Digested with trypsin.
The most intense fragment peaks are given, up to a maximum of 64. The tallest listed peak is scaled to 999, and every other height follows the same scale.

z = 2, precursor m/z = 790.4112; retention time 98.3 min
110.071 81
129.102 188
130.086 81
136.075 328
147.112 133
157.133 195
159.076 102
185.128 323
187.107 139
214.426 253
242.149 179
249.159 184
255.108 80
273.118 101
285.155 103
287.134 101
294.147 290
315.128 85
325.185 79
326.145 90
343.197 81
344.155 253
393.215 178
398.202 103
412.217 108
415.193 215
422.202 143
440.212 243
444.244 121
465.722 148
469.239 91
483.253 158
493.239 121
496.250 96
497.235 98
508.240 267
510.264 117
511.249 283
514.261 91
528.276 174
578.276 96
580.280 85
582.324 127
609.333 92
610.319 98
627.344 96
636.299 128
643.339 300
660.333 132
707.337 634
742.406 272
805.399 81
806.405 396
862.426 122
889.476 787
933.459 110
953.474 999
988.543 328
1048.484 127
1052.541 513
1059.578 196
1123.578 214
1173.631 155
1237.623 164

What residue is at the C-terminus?
Lysine, i.e. K.

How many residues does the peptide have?
The peptide has 15 residues.

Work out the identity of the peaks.
  147.11 y1 +K
  294.15 y2 +M[+15.9949]
  393.22 y3 +V
  508.24 y4 +D
  636.30 y5 +Q
  707.34 y6 +A
  806.41 y7 +V
  953.47 y8 +F
  1052.54 y9 +V
  1123.58 y10 +A
  1237.62 y11 +N
  185.13 b2 +LA
  242.15 b3 +G
  343.20 b4 +T
  528.28 b6 +NA
  627.34 b7 +V
  129.10 y1-18
  130.09 y1-17
  444.24 y4-64
  643.34 y6-64
  742.41 y7-64
  889.48 y8-64
  988.54 y9-64
  1059.58 y10-64
  325.19 b4-18
  440.21 b5-17
  510.26 b6-18
  511.25 b6-17
  609.33 b7-18
  610.32 b7-17
  157.13 a2
  159.08 GT internal
  255.11 GTN-18 internal
  273.12 GTN internal
  285.16 NAV internal
  287.13 TNA internal
  315.13 AQD internal
  344.16 AGTN internal

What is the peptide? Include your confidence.
#1 LAGTNAVFVAQDVM[+15.9949]K (near certain, 99%)

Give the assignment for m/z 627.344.
The peak at m/z 627.344 belongs to b7, i.e. the first 7 residues (LAGTNAV), charge 1+.

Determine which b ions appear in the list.
b2, b3, b4, b6 and b7.